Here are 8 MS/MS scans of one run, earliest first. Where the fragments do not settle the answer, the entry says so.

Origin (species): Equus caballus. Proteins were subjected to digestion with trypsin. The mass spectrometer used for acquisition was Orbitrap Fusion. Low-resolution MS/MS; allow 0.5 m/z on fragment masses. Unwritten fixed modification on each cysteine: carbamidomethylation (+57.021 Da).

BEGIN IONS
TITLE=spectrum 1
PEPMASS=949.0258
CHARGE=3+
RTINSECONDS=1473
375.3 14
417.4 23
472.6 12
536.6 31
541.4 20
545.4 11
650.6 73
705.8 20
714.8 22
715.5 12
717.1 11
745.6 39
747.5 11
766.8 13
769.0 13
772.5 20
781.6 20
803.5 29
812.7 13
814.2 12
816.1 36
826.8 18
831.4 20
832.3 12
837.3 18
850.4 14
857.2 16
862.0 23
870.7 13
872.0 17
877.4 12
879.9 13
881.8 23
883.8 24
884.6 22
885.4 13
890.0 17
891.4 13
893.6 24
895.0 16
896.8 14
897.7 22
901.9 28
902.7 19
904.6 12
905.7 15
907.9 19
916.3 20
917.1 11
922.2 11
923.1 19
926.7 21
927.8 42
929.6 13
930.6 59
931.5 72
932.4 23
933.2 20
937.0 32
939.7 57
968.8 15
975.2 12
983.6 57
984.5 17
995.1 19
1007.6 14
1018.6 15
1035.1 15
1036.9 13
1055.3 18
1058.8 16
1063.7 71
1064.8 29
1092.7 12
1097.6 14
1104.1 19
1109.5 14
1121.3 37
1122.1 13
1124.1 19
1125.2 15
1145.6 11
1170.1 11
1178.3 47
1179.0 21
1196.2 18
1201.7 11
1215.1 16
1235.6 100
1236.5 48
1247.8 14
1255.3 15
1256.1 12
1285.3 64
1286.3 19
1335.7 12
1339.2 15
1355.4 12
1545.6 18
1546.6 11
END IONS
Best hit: CDVDNDCGDYSDEPIQECMSAAHR with an M+1 precursor
Conf.: 0.98
Calculated mass: 2843.0527 Da
Matched intensity: 25%
Matched peaks: b3 at 375.3 | y5 at 541.4 | y9²⁺ at 545.4 | y12²⁺ at 714.8 | y13²⁺ at 772.5 | y14²⁺ at 816.1 | y15²⁺ at 897.7 | y17²⁺ at 983.6 | y18²⁺ at 1063.7 | y19²⁺ at 1121.3 | y20²⁺ at 1178.3 | y21²⁺ at 1235.6 | y22²⁺ at 1285.3 | b23²⁺ at 1335.7 | b13 at 1545.6 | b13 M+1 at 1546.6

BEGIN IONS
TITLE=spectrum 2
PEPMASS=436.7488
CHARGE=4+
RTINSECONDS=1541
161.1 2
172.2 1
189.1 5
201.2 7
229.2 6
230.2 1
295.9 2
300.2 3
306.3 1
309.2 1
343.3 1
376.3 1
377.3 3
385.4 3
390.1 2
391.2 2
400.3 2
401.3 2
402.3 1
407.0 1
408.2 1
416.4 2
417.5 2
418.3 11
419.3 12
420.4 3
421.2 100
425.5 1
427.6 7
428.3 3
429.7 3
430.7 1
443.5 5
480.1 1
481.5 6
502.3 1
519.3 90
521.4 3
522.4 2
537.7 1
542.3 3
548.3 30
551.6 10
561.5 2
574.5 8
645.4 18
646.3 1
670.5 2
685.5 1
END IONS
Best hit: TSLRPFGVTVYHPLR with an M+1 precursor
Conf.: 0.99
Calculated mass: 1741.9628 Da
Matched intensity: 63%
Matched peaks: a2 at 161.1 | b2 at 189.1 | y3 at 385.4 | b8-H2O²⁺ or b8-NH3²⁺ at 421.2 | b8²⁺ at 429.7 | y7²⁺ at 443.5 | y13³⁺ at 519.3 | y14³⁺ at 548.3

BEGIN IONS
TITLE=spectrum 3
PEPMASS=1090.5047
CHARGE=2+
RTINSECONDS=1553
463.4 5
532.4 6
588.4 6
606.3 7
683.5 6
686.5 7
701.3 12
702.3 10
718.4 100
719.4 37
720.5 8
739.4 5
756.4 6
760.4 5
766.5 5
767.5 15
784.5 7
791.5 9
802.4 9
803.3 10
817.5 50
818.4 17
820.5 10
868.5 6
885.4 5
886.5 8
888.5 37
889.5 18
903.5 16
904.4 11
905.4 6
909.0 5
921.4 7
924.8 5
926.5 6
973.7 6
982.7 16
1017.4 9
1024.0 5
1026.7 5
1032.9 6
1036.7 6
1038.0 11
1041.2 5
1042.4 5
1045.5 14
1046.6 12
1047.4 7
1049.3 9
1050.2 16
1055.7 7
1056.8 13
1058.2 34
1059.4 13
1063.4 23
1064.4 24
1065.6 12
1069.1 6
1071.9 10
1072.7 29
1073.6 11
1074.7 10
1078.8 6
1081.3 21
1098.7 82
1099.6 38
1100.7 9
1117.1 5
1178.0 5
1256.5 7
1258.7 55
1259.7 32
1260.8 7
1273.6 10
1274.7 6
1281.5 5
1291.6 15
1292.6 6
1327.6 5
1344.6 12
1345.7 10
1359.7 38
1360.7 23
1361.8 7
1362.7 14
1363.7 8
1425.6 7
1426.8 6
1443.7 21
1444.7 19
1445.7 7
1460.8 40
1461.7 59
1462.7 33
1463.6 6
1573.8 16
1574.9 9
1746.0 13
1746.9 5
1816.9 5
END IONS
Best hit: NTM(ox)AGDLTTCPLAVGEQQEK with an M+1 precursor
Conf.: 0.99
Calculated mass: 2177.9933 Da
Matched intensity: 64%
Matched peaks: a5 at 463.4 | y4 at 532.4 | b6-H2O at 588.4 | b6 at 606.3 | b7-H2O or y6-NH3 at 701.3 | y6 at 718.4 | b8-H2O at 802.4 | b8-NH3 at 803.3 | y7 at 817.5 | y7 M+1 at 818.4 | b8 at 820.5 | y8 at 888.5 | y8 M+1 at 889.5 | b9-H2O at 903.5 | y17²⁺ at 909.0 | b9 at 921.4 | y18²⁺ at 982.7 | b10-H2O at 1063.4 | b10-NH3 at 1064.4 | b10-NH3 M+1 at 1065.6 | parent-H2O²⁺ at 1081.3 | y10 at 1098.7 | y10 M+1 at 1099.6 | y11 at 1258.7 | y11 M+1 at 1259.7 | b12-H2O at 1273.6 | b12 at 1291.6 | b12 M+1 at 1292.6 | b13-H2O at 1344.6 | y12 at 1359.7 | y12 M+1 at 1360.7 | b13 at 1362.7 | b13 M+1 at 1363.7 | b14-H2O or y13-NH3 at 1443.7 | y13 at 1460.8 | b14 at 1461.7 | b14 M+1 at 1462.7 | y14 at 1573.8 | y14 M+1 at 1574.9 | y16 at 1746.0 | y16 M+1 at 1746.9 | y17 at 1816.9

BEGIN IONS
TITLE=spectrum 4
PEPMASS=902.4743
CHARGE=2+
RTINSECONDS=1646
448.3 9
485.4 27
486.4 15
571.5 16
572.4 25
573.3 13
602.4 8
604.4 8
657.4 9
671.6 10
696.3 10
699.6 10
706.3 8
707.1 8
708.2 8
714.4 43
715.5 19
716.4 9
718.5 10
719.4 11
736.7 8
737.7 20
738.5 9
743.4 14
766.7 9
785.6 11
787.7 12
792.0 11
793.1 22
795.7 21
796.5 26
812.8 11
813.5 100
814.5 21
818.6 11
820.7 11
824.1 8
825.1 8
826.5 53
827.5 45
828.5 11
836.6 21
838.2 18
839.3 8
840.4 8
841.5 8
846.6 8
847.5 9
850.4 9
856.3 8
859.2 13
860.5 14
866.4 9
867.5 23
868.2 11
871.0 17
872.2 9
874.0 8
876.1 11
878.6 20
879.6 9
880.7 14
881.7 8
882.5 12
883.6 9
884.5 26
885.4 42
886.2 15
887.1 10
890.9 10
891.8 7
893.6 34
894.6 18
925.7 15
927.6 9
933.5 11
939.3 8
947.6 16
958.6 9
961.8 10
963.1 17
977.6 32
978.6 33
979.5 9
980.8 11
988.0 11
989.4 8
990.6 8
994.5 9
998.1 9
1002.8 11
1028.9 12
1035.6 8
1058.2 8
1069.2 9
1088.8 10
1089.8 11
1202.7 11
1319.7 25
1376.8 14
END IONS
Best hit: VLCGGDLYVPEDPKLK with an M+1 precursor
Conf.: 0.45
Matched peaks: y4 at 485.4 | b6 at 602.4 | y13-H2O²⁺ at 707.1 | y7 at 826.5 | b8-H2O at 860.5 | b8 at 878.6 | b8 M+1 at 879.6 | y8 at 925.7 | b9 at 977.6 | y9 at 1088.8

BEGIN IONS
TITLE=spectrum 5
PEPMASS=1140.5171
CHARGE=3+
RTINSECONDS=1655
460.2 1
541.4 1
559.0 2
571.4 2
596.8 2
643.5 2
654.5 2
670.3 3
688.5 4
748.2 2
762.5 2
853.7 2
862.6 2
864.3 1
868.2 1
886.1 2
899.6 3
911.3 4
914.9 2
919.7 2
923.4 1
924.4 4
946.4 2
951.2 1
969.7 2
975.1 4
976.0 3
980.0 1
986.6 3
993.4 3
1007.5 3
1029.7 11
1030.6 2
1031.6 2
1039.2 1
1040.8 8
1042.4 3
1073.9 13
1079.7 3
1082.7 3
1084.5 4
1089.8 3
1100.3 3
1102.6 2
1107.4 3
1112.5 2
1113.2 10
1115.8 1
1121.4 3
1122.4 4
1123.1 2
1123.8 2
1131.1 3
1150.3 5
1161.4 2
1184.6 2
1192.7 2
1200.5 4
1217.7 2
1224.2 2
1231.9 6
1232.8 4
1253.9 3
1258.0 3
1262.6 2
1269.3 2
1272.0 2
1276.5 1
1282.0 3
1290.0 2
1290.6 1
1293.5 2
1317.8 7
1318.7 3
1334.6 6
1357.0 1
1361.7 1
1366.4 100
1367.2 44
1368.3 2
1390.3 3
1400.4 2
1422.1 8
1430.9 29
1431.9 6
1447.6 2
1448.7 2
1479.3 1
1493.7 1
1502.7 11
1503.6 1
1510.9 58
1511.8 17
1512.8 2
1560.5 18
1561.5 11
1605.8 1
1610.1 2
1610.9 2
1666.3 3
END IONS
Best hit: VTVVCEPGDYAAVSAEM(ox)QTSDSQDTSLETRR with an M+1 precursor
Conf.: 0.55
Alternative assignments: VTVVCEPGDYAAVSAEM(ox)Q(deam)TSDSQDTSLETRR, 0.45
A deamidated peptide is hard to tell from a heavier isotope of the unmodified one.
Matched peaks (first sequence): y11²⁺ at 654.5 | b6-H2O at 670.3 | b6 at 688.5 | y15²⁺ at 886.1 | y18²⁺ at 1029.7 | y29³⁺ at 1073.9 | y21²⁺ at 1150.3 | y10 at 1192.7 | y24²⁺ at 1317.8 | y25²⁺ at 1366.4 | y26²⁺ at 1430.9 | y27²⁺ at 1510.9 | y28²⁺ at 1560.5

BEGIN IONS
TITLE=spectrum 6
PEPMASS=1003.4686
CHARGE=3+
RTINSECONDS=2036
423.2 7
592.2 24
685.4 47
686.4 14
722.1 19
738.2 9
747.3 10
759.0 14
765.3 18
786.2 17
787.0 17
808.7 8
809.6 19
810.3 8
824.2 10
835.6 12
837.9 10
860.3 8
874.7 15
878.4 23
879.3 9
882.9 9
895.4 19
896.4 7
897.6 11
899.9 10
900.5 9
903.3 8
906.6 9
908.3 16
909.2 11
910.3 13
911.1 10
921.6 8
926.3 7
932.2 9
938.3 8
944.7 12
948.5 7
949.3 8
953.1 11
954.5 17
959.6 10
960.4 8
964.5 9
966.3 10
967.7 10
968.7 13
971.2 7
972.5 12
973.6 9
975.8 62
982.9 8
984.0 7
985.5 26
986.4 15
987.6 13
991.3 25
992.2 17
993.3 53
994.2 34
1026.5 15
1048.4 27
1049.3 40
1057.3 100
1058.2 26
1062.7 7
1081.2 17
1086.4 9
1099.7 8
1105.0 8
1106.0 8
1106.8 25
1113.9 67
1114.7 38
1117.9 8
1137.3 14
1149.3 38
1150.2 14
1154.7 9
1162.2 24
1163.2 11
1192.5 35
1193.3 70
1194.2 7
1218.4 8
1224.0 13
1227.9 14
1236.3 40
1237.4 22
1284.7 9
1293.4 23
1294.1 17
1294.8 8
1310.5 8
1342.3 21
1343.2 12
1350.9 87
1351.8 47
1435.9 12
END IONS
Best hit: FCDNSSAIQGEEVQFLRPEDPTQPSR with an M+1 precursor
Conf.: 0.98
Calculated mass: 3006.3778 Da
Matched intensity: 35%
Matched peaks: b3 at 423.2 | y6 at 685.4 | y6 M+1 at 686.4 | b7-NH3 at 765.3 | y13²⁺ at 786.2 | y14²⁺ at 835.6 | b8 at 895.4 | b8 M+1 at 896.4 | y15²⁺ at 899.9 | y16²⁺ at 964.5 | y17²⁺ at 993.3 | y9 at 1026.5 | y18²⁺ at 1057.3 | y19²⁺ at 1113.9 | y20²⁺ at 1149.3 | b20²⁺ at 1162.2 | y21²⁺ or b11-NH3 at 1192.5 | y22²⁺ at 1236.3 | y23²⁺ at 1293.4 | a12 at 1310.5 | y24²⁺ at 1350.9

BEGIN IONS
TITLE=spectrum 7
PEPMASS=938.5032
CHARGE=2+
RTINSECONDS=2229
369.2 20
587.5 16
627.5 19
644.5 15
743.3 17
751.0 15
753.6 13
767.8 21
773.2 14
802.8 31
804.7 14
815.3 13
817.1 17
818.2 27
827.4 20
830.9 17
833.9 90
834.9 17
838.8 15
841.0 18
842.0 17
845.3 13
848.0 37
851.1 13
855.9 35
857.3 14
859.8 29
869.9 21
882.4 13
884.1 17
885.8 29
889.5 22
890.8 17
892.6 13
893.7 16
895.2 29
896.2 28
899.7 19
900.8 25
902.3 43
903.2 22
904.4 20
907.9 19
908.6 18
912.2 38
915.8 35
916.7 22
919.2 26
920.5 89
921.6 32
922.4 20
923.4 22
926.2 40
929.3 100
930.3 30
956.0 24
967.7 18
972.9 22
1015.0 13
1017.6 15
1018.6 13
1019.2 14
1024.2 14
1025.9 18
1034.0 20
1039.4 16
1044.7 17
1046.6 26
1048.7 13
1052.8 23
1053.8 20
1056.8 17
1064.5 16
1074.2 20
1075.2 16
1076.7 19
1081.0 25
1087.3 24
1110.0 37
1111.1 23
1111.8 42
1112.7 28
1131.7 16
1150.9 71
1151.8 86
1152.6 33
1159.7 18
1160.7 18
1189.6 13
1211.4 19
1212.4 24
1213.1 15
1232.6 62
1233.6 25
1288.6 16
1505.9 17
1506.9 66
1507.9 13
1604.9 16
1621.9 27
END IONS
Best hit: no reliable match

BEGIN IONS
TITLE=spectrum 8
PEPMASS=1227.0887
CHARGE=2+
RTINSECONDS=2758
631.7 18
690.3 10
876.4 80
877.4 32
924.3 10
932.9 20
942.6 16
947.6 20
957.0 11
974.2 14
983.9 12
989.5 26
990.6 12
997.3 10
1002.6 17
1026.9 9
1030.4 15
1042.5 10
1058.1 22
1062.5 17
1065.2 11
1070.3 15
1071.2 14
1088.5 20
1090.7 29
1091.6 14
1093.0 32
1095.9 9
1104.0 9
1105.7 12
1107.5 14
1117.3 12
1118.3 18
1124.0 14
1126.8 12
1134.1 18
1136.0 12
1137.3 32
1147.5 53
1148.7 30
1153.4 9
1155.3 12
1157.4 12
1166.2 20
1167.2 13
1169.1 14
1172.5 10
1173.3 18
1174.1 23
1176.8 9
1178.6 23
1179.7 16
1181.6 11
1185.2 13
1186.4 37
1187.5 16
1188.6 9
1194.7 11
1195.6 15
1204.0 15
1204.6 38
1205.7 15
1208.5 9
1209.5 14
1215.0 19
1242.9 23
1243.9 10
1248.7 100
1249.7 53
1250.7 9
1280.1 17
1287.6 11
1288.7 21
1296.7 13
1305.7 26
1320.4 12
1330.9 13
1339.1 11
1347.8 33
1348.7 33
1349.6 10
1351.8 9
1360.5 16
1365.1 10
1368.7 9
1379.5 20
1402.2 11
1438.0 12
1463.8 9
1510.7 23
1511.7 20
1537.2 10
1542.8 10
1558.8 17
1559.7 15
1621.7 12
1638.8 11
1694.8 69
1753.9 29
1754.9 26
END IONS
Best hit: AEISNAIDQYVTGTIGEDEDLAK with an M+1 precursor
Conf.: 0.99
Calculated mass: 2451.1653 Da
Matched intensity: 41%
Matched peaks: y6 at 690.3 | y8 at 876.4 | y8 M+1 at 877.4 | b9 at 942.6 | y9 at 989.5 | y9 M+1 at 990.6 | y20²⁺ at 1070.3 | b10-NH3 at 1088.5 | b10 at 1105.7 | y21²⁺ at 1126.8 | y11 at 1147.5 | y11 M+1 at 1148.7 | b11 at 1204.6 | b11 M+1 at 1205.7 | y12 at 1248.7 | y12 M+1 at 1249.7 | b12 at 1305.7 | y13 at 1347.8 | y13 M+1 at 1348.7 | b14 at 1463.8 | y14 at 1510.7 | y14 M+1 at 1511.7 | b15-H2O at 1558.8 | b15-H2O M+1 at 1559.7 | y15 at 1638.8 | y16 at 1753.9 | y16 M+1 at 1754.9